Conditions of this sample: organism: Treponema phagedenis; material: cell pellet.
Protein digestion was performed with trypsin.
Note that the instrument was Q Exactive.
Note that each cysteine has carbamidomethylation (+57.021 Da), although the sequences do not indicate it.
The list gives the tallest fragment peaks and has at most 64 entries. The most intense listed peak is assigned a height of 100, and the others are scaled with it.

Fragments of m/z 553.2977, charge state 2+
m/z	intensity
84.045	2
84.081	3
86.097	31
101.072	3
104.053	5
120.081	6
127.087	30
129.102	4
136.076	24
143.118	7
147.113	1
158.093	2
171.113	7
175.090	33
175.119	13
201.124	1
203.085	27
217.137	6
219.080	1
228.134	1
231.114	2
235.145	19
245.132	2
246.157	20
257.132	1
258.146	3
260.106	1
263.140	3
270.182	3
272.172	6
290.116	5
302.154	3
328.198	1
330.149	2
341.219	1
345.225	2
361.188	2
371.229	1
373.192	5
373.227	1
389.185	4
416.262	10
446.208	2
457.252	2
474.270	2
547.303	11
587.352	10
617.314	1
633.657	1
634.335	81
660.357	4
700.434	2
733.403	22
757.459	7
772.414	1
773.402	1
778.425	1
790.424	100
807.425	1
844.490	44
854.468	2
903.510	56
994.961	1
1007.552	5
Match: AMLGVSMAVAR
Estimated probability: 99%
Precursor mass error: +2.2 ppm
Matched intensity: 69%
Residues the ladder does not order: A1-M2
Matched peaks: [(790.424, "y8"), (634.335, "y6"), (903.510, "y9"), (175.090, "a2"), (86.097, "L/I immonium"), (203.085, "b2"), (733.403, "y7"), (246.157, "y2"), (175.119, "y1"), (547.303, "y5"), (416.262, "y4"), (143.118, "LG-CO internal"), (171.113, "LG internal"), (217.137, "ML-CO internal"), (104.053, "M immonium"), (373.192, "b4"), (290.116, "SMA internal"), (389.185, "VSMA internal"), (302.154, "MLG internal"), (270.182, "LGV internal"), (245.132, "ML internal"), (345.225, "y3"), (158.093, "y1-NH3"), (773.402, "y8-NH3"), (219.080, "SM internal"), (617.314, "y6-NH3"), (772.414, "y8-H2O"), (328.198, "y3-NH3")]